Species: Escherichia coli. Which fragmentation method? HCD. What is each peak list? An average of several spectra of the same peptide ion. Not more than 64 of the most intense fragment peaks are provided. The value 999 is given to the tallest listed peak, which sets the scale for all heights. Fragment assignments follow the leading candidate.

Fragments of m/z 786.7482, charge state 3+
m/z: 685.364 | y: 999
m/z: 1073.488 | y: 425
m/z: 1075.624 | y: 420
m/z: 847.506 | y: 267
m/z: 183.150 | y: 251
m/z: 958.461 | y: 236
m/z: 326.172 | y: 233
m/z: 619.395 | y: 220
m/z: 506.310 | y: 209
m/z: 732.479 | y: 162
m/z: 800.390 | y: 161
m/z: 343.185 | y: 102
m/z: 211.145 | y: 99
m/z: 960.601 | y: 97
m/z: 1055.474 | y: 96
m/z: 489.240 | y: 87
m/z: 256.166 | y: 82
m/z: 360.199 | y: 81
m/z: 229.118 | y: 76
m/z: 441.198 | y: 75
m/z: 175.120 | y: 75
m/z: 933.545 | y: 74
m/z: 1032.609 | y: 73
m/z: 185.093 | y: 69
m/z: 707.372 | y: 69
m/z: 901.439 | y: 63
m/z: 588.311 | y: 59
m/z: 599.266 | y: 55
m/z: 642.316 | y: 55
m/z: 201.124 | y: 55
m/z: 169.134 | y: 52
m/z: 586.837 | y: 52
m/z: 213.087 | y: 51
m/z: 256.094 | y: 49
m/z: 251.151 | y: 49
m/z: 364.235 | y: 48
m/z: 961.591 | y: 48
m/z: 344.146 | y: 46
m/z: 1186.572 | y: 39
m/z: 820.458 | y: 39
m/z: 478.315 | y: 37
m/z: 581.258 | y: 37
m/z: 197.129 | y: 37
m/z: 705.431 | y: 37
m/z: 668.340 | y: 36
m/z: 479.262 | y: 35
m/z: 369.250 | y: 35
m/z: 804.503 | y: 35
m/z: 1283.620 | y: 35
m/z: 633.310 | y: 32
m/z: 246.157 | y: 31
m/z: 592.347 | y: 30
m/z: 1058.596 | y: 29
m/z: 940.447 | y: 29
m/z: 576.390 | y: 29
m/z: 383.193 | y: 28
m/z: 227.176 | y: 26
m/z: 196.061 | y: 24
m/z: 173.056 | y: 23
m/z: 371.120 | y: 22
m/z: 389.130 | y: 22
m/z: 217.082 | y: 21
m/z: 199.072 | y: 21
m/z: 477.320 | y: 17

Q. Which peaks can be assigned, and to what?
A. {"y1+ +R": 175.12, "y2+ +A": 246.16, "y3+ +N": 360.20, "y4+ +E": 489.24, "y5+ +V": 588.31, "y6+ +P": 685.36, "y6++": 343.19, "y7+ +D": 800.39, "y8+ +T": 901.44, "y9+ +G": 958.46, "y10+ +D": 1073.49, "y11+ +I": 1186.57, "y12+ +P": 1283.62, "y12++": 642.32, "b2+ +[Carbamyl]-VL": 256.17, "b3+ +L": 369.25, "b4+ +H": 506.31, "b5+ +L": 619.40, "b6+ +I": 732.48, "b7+ +D": 847.51, "b9+ +ID": 1075.62, "b10++ +P": 586.84, "y6-NH3+": 668.34, "y9-H2O+": 940.45, "y10-H2O+": 1055.47, "y12-H2O++": 633.31, "a4+": 478.32, "internal-PV-CO": 169.13, "internal-DG": 173.06, "internal-PI-CO": 183.15, "internal-DP-CO": 185.09, "internal-PV": 197.13, "internal-TD-H2O": 199.07, "internal-ID-CO": 201.12, "internal-PI": 211.15, "internal-DP": 213.09, "internal-TD": 217.08, "internal-LL": 227.18, "internal-ID": 229.12, "internal-LH": 251.15, "internal-IDP": 326.17, "internal-DID": 344.15, "internal-LLH": 364.24, "internal-PIDG": 383.19, "internal-DGTD": 389.13, "internal-DIDP": 441.20, "internal-LLHL": 477.32, "internal-HLID": 479.26, "internal-PIDGTD": 599.27}

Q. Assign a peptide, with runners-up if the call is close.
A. [Carbamyl]-VLLHLIDIDPIDGTDPVENAR
Match confidence: 99%
Next best: -

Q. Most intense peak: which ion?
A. Ion y6+ is the peak at m/z 685.364: the last 6 residues (PVENAR), charge 1+.

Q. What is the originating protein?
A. GTPase ObgE/CgtA (obgE, P42641), residues 240 to 260.